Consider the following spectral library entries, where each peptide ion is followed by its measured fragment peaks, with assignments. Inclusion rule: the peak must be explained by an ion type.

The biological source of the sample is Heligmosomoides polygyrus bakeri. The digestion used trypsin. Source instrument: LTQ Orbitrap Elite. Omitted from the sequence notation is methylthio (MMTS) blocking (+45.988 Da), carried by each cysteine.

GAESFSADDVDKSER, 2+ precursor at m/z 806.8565
mass=102.055, height=0.10 (Imm-E)
mass=120.080, height=0.04 (Imm-F)
mass=129.065, height=0.22 (b2+)
mass=175.118, height=0.10 (y1+)
mass=199.071, height=0.05 (int(ES-H2O))
mass=201.087, height=0.02 (int(AE))
mass=207.113, height=0.05 (int(SF-CO))
mass=217.083, height=0.09 (int(ES))
mass=235.108, height=0.05 (int(SF))
mass=258.108, height=0.23 (b3+)
mass=322.140, height=0.03 (int(SFS))
mass=327.130, height=0.19 (b4-H2O+)
mass=345.139, height=0.24 (b4+)
mass=391.194, height=0.16 (y3+)
mass=464.214, height=0.12 (a5+)
mass=474.199, height=0.13 (b5-H2O+)
mass=492.209, height=0.09 (b5+)
mass=517.743, height=0.04 (y9++)
mass=519.289, height=0.25 (y4+)
mass=561.258, height=0.26 (y10++)
mass=579.241, height=0.05 (b6+)
mass=650.277, height=0.03 (b7+)
mass=669.303, height=0.05 (y12-H2O++)
mass=678.308, height=0.61 (y12++)
mass=742.830, height=0.40 (y13++)
mass=765.306, height=0.03 (b8+)
mass=778.347, height=0.09 (y14++)
mass=797.853, height=0.39 (parent-H2O++)
mass=848.412, height=0.23 (y7+)
mass=880.334, height=0.03 (b9+)
mass=963.438, height=0.39 (y8+)
mass=1034.475, height=0.47 (y9+)
mass=1094.429, height=0.03 (b11+)
mass=1103.489, height=0.06 (y10-H2O+)
mass=1121.506, height=1.00 (y10+)
mass=1268.575, height=0.30 (y11+)
mass=1355.607, height=0.22 (y12+)
Conf.: almost certain, 99%

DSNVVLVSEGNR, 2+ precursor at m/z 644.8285
mass=203.066, height=0.05 (b2+)
mass=214.119, height=0.04 (int(NV))
mass=299.101, height=0.10 (b3-H2O+)
mass=317.109, height=0.39 (b3+)
mass=346.183, height=0.09 (y3+)
mass=388.183, height=0.20 (a4+)
mass=398.164, height=0.03 (b4-H2O+)
mass=416.177, height=0.41 (b4+)
mass=475.230, height=0.07 (y4+)
mass=498.220, height=0.04 (b5-NH3+)
mass=515.246, height=0.15 (b5+)
mass=562.258, height=0.39 (y5+)
mass=628.331, height=0.08 (b6+)
mass=661.327, height=0.42 (y6+)
mass=774.411, height=0.84 (y7+)
mass=873.479, height=1.00 (y8+)
Conf.: almost certain, 99%